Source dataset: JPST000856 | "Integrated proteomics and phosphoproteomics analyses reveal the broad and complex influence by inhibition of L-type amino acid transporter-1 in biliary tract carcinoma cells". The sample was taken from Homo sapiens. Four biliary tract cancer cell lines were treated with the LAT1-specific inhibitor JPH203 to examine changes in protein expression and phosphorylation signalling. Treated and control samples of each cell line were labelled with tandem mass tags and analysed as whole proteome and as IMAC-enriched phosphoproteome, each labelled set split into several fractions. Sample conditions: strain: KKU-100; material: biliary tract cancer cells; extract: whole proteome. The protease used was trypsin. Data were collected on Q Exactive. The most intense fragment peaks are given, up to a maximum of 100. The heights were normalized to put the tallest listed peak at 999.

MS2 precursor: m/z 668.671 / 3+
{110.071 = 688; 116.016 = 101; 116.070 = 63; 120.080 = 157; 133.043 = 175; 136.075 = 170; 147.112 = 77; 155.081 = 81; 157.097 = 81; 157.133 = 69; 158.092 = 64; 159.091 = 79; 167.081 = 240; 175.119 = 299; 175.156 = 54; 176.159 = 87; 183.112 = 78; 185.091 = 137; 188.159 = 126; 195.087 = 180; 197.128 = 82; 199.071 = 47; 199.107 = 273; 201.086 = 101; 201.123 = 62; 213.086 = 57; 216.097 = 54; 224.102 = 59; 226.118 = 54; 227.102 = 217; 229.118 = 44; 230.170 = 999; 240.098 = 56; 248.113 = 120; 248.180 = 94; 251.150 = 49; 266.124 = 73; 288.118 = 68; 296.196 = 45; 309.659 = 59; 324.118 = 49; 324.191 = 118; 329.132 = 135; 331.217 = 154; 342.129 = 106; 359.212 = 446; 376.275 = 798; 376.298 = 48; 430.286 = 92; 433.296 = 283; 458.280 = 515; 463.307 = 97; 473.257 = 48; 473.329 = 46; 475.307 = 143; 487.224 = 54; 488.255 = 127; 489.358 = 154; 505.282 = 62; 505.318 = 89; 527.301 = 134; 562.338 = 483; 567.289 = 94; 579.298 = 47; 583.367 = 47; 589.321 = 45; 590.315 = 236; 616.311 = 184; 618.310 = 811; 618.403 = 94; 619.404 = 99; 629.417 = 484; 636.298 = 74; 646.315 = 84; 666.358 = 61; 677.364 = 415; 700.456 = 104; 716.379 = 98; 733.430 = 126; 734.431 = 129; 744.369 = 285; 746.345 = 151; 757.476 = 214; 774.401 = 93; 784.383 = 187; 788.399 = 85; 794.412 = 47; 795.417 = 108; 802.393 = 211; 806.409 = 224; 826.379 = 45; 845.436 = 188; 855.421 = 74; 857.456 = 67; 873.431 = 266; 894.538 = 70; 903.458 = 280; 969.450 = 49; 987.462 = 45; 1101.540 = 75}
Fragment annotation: 133.043 (imm(C(cam))), 230.170 (intact tag), 324.118 (internal-DPE-H2O), 331.217 (a(1)+), 342.129 (internal-DPE), 359.212 (b(1)+), 376.275 (y(1)+), 430.286 (a(2)+), 458.280 (b(2)+), 505.318 (y(2)+), 562.338 (y(3)+), 590.315 (a(3)+), 618.310 (b(3)+), 677.364 (y(4)+), 774.401 (a(5)+), 784.383 (b(5)-H2O+), 788.399 (y(5)-H2O+), 802.393 (b(5)+), 806.409 (y(5)+), 845.436 (a(6)+), 855.421 (b(6)-H2O+), 873.431 (b(6)+), 903.458 (y(6)+), 1101.540 (b(8)+)
Candidates, best first:
  [+229.1629]-EVC[+57.0215]PSAIDPEDGEK[+229.1629] - very high
Elemental formula: C79[13C]8H140N18[15N]2O31S; Intensity explained: 45%; Bond coverage: 11 of 13; Protein's organism: Homo sapiens; Precursor neutral mass: 2002.991 Da; Residues whose order the peaks leave open: P4-S5, I7-D8